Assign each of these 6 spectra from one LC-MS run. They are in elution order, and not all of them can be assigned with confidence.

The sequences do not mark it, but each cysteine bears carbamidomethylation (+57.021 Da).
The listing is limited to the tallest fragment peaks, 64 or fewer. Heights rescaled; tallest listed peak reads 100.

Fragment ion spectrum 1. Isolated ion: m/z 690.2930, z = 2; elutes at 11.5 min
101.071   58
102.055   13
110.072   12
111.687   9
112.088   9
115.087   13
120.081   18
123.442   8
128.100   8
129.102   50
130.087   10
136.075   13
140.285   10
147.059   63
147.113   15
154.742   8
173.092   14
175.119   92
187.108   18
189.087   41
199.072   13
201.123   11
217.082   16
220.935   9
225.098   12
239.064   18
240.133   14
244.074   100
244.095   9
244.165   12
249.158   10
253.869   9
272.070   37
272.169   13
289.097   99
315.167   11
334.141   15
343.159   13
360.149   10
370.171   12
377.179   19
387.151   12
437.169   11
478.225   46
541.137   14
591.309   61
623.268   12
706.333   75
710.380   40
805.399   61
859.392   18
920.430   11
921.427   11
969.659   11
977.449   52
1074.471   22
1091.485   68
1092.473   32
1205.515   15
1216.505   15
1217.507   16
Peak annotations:
175.12 → y1 +R
377.18 → y3 +SD
478.23 → y4 +T
591.31 → y5 +L
706.33 → y6 +D
805.40 → y7 +V
920.43 → y8 +D
977.45 → y9 +G
1091.49 → y10 +N
289.10 → b2 +[+43.0058]-MN
360.15 → y3-NH3
1074.47 → y10-NH3
272.07 → b2-NH3
147.06 → a1
189.09 → int TS
387.15 → int GDVD
112.09 → immonium R-NH3
921.43 → y8 isotope
Proposed peptide: [+43.0058]-MNNGDVDLTSDR
Probability correct: 0.99
Mods: carbamylation on the N-terminus
Molecular formula: C52H86N18O24S
Intensity explained: 51%
Protein: Contactin-1 (CNTN1, Q12860)
Neutral mass: 1378.571 Da

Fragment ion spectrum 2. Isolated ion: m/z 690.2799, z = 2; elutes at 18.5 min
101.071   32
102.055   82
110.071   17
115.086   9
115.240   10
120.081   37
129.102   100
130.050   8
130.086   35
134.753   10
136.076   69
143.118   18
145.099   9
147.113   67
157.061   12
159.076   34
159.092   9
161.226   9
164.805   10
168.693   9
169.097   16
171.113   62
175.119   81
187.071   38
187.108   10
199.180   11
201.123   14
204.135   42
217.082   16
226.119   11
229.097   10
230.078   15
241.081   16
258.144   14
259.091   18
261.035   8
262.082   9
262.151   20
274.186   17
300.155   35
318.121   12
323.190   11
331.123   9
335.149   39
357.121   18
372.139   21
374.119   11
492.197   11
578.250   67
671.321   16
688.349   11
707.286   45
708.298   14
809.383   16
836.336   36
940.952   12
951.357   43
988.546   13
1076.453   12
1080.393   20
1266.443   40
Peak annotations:
175.12 → y1 +R
335.15 → y2 +C
578.25 → y4 +GW
707.29 → y5 +Q[+0.9840]
836.34 → y6 +E
951.36 → y7 +D
171.11 → b2 +LG
300.16 → b3 +E
318.12 → y2-NH3
143.12 → a2
374.12 → int EED
102.06 → immonium E
159.09 → immonium W
Proposed peptide: LGEEDEQ[+0.9840]GWCR
Probability correct: 0.99
Mods: deamidation on Q7
Molecular formula: C56H82N16O23S
Intensity explained: 35%
Protein: Protein kinase C and casein kinase substrate in neurons protein 1 (PACSIN1, Q9BY11)
Neutral mass: 1378.545 Da

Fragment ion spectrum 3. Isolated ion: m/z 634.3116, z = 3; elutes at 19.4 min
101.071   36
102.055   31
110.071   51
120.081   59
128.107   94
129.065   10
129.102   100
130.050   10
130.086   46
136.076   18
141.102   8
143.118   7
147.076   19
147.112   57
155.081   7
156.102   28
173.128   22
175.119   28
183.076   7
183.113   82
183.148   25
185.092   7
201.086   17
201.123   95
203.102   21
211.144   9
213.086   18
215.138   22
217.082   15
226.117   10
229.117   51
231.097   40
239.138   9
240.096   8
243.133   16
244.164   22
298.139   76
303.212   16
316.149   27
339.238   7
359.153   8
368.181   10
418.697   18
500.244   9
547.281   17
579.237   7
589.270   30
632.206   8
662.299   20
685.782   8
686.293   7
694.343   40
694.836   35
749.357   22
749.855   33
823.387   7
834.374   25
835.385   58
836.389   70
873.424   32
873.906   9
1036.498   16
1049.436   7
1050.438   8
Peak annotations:
147.11 → y1 +K
303.21 → y2 +R
547.28 → y4 +ED
662.30 → y5 +D
1049.44 → y8 +EEE
589.27 → y9++ +K
694.34 → y11++ +PL
873.42 → y14++ +TEQ
156.10 → b1 +[+42.0106]-I
129.10 → y1-H2O
130.09 → y1-NH3
749.36 → y12-H2O++
749.86 → y12-NH3++
239.14 → b2-H2O
368.18 → b3-H2O
128.11 → a1
339.24 → int PLK
359.15 → int TEQ
101.07 → immonium Q
102.06 → immonium E
1050.44 → y8 isotope
Proposed peptide: [+42.0106]-ITEQPLKEEEDEDRK
Probability correct: 0.99
Mods: acetylation on the N-terminus
Molecular formula: C79H129N21O33
Intensity explained: 37%
Protein: Ermin (ERMN, Q8TAM6)
Neutral mass: 1899.913 Da

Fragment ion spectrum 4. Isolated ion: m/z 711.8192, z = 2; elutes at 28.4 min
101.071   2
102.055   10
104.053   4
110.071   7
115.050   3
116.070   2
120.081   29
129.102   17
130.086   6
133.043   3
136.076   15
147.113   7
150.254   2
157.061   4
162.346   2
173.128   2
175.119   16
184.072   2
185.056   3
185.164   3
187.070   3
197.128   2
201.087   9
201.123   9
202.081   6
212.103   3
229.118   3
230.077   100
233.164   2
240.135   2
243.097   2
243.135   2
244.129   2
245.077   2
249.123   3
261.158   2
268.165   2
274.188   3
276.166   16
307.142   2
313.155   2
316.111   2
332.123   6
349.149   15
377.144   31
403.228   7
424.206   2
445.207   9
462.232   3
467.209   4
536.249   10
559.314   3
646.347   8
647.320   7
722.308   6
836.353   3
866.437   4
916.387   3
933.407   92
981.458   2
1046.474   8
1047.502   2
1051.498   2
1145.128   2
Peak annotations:
175.12 → y1 +R
276.17 → y2 +T
536.25 → y4 +ME
722.31 → y6 +AD
836.35 → y7 +N
933.41 → y8 +P
467.21 → y8++
230.08 → b2 +NN[+0.9840]
377.14 → b3 +F
916.39 → y8-NH3
202.08 → a2
349.15 → a3
187.07 → int AD
212.10 → int PN
233.16 → int FL-CO
261.16 → int FL
102.06 → immonium E
104.05 → immonium M
120.08 → immonium F
Proposed peptide: NN[+0.9840]FLPNADMETR
Probability correct: 0.70
Other possibilities: N[+0.9840]NFLPNADMETR, 0.30
Protein: Ubiquitin carboxyl-terminal hydrolase 9X (USP9X, Q93008)
Neutral mass: 1421.624 Da

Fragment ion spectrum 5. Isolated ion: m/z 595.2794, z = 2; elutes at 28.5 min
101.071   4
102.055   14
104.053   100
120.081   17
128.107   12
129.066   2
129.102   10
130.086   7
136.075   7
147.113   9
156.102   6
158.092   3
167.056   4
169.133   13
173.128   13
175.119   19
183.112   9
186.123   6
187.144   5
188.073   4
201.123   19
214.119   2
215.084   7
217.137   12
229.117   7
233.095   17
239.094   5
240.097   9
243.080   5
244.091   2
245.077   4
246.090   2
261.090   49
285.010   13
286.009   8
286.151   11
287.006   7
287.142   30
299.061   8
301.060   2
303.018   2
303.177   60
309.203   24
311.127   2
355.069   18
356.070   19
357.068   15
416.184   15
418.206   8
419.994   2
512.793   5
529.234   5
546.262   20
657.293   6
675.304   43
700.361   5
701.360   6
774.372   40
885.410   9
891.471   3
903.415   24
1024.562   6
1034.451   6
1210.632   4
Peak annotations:
175.12 → y1 +R
303.18 → y2 +Q
418.21 → y3 +D
546.26 → y4 +Q
675.30 → y5 +E
774.37 → y6 +V
903.42 → y7 +E
1034.45 → y8 +M
156.10 → b1 +[+42.0106]-L
287.14 → b2 +M
416.18 → b3 +E
158.09 → y1-NH3
286.15 → y2-NH3
529.23 → y4-NH3
657.29 → y5-H2O
885.41 → y7-H2O
128.11 → a1
201.12 → int EV-CO
229.12 → int EV
233.10 → int ME-CO
243.08 → int ME-H2O
244.09 → int QD
261.09 → int ME
101.07 → immonium Q
102.06 → immonium E
104.05 → immonium M
Proposed peptide: [+42.0106]-LMEVEQDQR
Probability correct: 0.99
Mods: acetylation on the N-terminus
Molecular formula: C48H80N14O19S
Intensity explained: 64%
Protein: CaM kinase-like vesicle-associated protein (CAMKV, Q8NCB2)
Neutral mass: 1188.544 Da

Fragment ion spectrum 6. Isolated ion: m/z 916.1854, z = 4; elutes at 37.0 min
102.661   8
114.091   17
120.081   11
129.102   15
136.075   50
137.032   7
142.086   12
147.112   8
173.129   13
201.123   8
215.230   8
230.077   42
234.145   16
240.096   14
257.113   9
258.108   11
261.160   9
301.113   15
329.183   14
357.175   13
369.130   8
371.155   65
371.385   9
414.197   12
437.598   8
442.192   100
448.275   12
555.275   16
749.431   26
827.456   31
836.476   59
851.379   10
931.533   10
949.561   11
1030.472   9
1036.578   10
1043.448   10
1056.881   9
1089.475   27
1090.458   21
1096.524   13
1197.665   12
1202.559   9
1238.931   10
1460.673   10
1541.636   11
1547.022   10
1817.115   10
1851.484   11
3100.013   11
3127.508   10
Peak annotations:
147.11 → y1 +K
234.15 → y2 +S
448.28 → y4 +TL
749.43 → y7 +STL
836.48 → y8 +S
949.56 → y9 +L
1036.58 → y10 +S
142.09 → b1 +[+42.0106]-V
257.11 → b2 +D
371.16 → b3 +N
442.19 → b4 +A
555.28 → b5 +L
129.10 → y1-H2O
114.09 → a1
414.20 → a4
173.13 → int VT-CO
201.12 → int VT
230.08 → int DN
240.10 → int QE-H2O
258.11 → int QE
301.11 → int DNA
329.18 → int LQS
136.08 → immonium Y
Proposed peptide: [+42.0106]-VDNALQSGNSQESVTEQDSKDSTYSLSSTLTLSK
Probability correct: 0.90
Mods: acetylation on the N-terminus
Molecular formula: C150H245N41O65
Intensity explained: 63%
Neutral mass: 3660.712 Da

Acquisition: The sample was taken from Homo sapiens. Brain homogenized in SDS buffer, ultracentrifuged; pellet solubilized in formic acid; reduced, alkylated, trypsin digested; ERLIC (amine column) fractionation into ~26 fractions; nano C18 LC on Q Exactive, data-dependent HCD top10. Digestion: trypsin. Fragmentation | HCD.